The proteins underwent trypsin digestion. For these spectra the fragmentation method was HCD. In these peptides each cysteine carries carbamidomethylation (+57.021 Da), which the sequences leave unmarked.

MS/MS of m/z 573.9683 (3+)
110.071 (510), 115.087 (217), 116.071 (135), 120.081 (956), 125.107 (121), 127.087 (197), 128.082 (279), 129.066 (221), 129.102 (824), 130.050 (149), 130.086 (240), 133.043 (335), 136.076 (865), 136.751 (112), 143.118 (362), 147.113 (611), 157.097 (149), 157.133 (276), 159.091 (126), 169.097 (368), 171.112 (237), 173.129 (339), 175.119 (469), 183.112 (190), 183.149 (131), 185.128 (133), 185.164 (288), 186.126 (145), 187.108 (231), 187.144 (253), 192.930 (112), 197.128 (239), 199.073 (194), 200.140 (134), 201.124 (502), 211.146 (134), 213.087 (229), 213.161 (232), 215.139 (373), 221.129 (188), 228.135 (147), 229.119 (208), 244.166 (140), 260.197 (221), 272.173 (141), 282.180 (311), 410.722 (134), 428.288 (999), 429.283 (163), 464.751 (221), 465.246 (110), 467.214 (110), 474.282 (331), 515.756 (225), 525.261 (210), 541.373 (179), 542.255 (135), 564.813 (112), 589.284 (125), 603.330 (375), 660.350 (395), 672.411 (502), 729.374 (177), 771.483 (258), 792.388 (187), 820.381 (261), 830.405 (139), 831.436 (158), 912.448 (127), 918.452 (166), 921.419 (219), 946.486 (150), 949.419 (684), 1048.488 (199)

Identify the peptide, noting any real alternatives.
RFGLEGCEVMIPALK
Match confidence: 0.99

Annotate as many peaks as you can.
120.081 imm(F); 129.102 y1-H2O; 130.086 y1-NH3; 133.043 imm(C(cam)); 147.113 y1; 260.197 y2; 282.180 internal-IPA; 428.288 y4; 474.282 b4; 541.373 y5; 603.330 b5; 660.350 b6; 672.411 y6; 771.483 y7; 792.388 a7; 820.381 b7; 949.419 b8; 1048.488 b9

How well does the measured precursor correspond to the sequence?
Error -1.0 ppm vs. calculated m/z 573.9689.

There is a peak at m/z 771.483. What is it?
The identity of the m/z 771.483 peak is y7: the last 7 residues (VMIPALK), charge 1+.